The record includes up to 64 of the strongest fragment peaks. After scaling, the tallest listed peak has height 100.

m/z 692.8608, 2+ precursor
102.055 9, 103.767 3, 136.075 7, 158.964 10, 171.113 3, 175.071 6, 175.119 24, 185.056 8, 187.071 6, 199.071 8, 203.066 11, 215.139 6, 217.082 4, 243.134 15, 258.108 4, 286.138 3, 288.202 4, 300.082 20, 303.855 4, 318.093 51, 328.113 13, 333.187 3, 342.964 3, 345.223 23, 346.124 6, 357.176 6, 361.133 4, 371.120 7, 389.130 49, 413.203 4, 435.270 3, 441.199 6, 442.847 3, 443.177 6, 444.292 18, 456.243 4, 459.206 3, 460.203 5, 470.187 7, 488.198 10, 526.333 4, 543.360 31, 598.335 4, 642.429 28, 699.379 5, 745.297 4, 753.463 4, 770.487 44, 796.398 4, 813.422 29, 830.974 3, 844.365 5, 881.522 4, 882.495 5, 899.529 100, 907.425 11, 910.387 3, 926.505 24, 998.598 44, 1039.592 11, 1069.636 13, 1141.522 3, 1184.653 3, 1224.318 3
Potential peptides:
1. ESELLNTYFIR [high, 99%]
Mods: none
Calculated mass: 1383.7034 Da
Precursor mass error: +2.6 ppm
Precursor neutral mass: 1383.707 Da
Order not shown by the fragments: E1-S2
Peak assignments:
y1+: 175.12
y2+: 288.20
y3+: 435.27
y4+: 598.34
y5+: 699.38
y6+: 813.42
y7+: 926.51
y8+: 1039.59
b2+: 217.08
b3+: 346.12
b4+: 459.21
y6-NH3+: 796.40
b2-H2O+: 199.07
b3-H2O+: 328.11
b4-H2O+: 441.20
a1+: 102.06
Imm-Y: 136.08

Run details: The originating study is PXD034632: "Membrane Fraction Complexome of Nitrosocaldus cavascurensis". Sample species: Candidatus Nitrosocaldus cavascurensis. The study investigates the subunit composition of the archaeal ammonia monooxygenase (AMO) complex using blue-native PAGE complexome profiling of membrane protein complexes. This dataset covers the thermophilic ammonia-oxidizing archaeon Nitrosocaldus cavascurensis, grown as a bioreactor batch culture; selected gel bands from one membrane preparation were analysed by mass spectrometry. Experimental condition: material: cell membrane fraction; medium: freshwater medium with 1 mM ammonium chloride and 1 mM pyruvate; setting: bioreactor batch culture at 68 °C, pH 7.0; extract: n-dodecyl-beta-D-maltoside solubilized membrane proteins, blue-native PAGE gel bands. The digest was prepared with trypsin. Spectra from Q Exactive HF. The software merged each recognised isotope cluster into one peak at charge 1.